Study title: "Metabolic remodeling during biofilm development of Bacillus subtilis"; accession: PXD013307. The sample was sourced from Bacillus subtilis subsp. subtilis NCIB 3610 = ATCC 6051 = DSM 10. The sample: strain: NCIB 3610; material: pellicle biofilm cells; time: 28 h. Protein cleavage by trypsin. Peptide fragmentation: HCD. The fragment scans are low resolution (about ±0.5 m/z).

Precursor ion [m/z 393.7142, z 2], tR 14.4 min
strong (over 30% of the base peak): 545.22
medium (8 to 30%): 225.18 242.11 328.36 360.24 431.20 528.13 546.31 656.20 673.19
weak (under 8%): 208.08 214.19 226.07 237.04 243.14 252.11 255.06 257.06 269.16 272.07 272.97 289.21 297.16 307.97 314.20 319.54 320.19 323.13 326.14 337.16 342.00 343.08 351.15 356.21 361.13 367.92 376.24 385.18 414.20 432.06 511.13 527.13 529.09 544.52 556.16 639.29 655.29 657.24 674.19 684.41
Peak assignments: 289.21: y2; 360.24: y3; 431.20: y4; 545.22: y5; 673.19: y6; 242.11: b2; 356.21: b3; 272.07: y2-NH3; 343.08: y3-NH3; 528.13: y5-NH3; 656.20: y6-NH3; 225.18: b2-NH3; 214.19: a2; 328.36: a3; 361.13: y3 isotope; 432.06: y4 isotope; 529.09: y5-NH3 isotope; 546.31: y5 isotope; 657.24: y6-NH3 isotope; 674.19: y6 isotope
Peptide call: IQNAANR
How sure: secure
Modifications: none
Monoisotopic mass: 785.4144 Da
Cleavages seen: 5 of 6
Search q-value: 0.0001
Protein match: Aspartokinase 2 (lysC, P08495)
Location: 19-25
Organism: Bacillus subtilis
Neutral mass: 785.414 Da
Order taken from the database: N6-R7